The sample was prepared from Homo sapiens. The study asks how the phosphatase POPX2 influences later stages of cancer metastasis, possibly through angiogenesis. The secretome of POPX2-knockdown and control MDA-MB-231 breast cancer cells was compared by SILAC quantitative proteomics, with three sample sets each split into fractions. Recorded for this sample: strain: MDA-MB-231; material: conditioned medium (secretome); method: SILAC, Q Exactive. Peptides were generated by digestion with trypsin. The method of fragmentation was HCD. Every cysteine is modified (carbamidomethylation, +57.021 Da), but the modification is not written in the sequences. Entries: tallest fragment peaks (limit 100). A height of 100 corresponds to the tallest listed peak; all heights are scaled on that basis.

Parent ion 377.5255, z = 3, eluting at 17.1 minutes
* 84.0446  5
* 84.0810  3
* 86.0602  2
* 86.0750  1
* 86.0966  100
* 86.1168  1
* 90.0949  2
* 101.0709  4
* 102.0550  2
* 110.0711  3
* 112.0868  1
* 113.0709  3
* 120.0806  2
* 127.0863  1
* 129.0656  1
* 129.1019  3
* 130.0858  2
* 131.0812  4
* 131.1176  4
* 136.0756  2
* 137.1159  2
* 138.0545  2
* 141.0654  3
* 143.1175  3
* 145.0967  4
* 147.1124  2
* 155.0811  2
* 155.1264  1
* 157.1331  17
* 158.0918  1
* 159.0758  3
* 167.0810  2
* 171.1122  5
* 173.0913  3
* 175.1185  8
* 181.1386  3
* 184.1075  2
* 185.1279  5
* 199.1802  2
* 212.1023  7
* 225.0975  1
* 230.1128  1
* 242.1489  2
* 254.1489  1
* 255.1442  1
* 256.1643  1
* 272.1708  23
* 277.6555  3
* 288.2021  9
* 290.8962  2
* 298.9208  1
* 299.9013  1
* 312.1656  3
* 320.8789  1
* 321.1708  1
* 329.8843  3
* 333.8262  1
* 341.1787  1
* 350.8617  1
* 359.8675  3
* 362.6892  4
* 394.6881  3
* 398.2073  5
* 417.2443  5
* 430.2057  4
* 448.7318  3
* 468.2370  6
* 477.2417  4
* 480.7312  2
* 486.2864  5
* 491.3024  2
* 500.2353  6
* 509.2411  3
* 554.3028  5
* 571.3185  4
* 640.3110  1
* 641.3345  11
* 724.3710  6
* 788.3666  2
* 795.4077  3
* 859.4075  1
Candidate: LGTAM(+15.99)SHEIR (confidence 99%)
Mods: oxidation on M5 | From protein: Neural cell adhesion molecule L1 (L1CAM, P32004) | Protein positions: 120-129 | Species: Homo sapiens | Order not fixed by the main ion series: none
Matched peaks:
175.1185  y1+ +R
288.2021  y2+ +I
417.2443  y3+ +E
554.3028  y4+ +H
277.6555  y4++
641.3345  y5+ +S
321.1708  y5++
788.3666  y6+ +M(+15.99)
394.6881  y6++
859.4075  y7+ +A
430.2057  y7++
480.7312  y8++ +T
509.2411  y9++ +G
171.1122  b2+ +LG
158.0918  y1-NH3+
312.1656  y5-H2O++
724.3710  y6-CH4SO+
362.6892  y6-CH4SO++
795.4077  y7-CH4SO+
398.2073  y7-CH4SO++
448.7318  y8-CH4SO++
477.2417  y9-CH4SO++
500.2353  y9-H2O++
254.1489  b3-H2O+
143.1175  a2+
131.0812  internal GT-CO
141.0654  internal GT-H2O
145.0967  internal TA-CO
155.0811  internal TA-H2O
159.0758  internal GT
173.0913  internal TA
212.1023  internal GTA-H2O
225.0975  internal SH
230.1128  internal GTA
84.0446  immonium E-H2O
86.0966  immonium L/I
102.0550  immonium E
110.0711  immonium H
112.0868  immonium R-NH3